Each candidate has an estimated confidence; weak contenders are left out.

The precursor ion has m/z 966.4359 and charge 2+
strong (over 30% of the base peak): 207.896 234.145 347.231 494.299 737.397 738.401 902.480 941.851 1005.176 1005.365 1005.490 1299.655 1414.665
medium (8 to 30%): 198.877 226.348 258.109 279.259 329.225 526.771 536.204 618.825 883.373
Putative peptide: STSNQDM(ox)DTSGNAIFLSK
Estimated probability: 60%
Alternative assignments: none of these, probability 40%
Neutral mass: 1930.857 Da
Fragment annotation: 494.299 is y4 | 234.145 is y2 | 347.231 is y3 | 1414.665 is y13 | 258.109 is b3-H2O | 329.225 is y3-H2O

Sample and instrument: Taxon: Saccharomyces cerevisiae. Experimental condition: material: affinity pull-down eluate. Protein digestion was performed with trypsin. Instrument = Orbitrap Fusion Lumos. Note that fragments of known charge are reported as if singly charged.